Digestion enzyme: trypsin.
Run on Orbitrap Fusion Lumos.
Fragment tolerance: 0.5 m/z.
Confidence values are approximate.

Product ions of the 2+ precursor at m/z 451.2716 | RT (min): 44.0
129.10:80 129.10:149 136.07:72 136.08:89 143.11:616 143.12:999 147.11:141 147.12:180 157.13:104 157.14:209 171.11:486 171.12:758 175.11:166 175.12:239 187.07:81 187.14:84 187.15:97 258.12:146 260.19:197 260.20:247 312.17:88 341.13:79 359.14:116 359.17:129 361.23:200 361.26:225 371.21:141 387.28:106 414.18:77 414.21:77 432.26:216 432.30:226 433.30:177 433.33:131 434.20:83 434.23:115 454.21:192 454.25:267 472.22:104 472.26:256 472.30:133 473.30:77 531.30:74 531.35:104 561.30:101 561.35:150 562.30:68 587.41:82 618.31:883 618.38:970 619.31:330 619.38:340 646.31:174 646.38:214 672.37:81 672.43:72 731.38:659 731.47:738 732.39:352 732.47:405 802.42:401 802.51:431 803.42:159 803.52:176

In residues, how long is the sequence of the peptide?
9 amino acid residues.

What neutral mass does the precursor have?
First m/z − 1.00728, then × 2: 900.529 Da.

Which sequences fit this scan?
VAIGEATLK (prob. 99%)

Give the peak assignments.
a2 (143.12) | y6 (618.38) | b2 (171.12) | y7 (731.47) | y8 (802.51) | y7 13C (732.39) | y6 13C (619.31) | y2 (260.20) | y4 (432.30) | y3 (361.26) | y1 (147.12) | y8 13C (803.42) | y5 (561.35) | y1-H2O (129.10) | b4 (341.13) | y4-H2O (414.18) | y5 13C (562.30)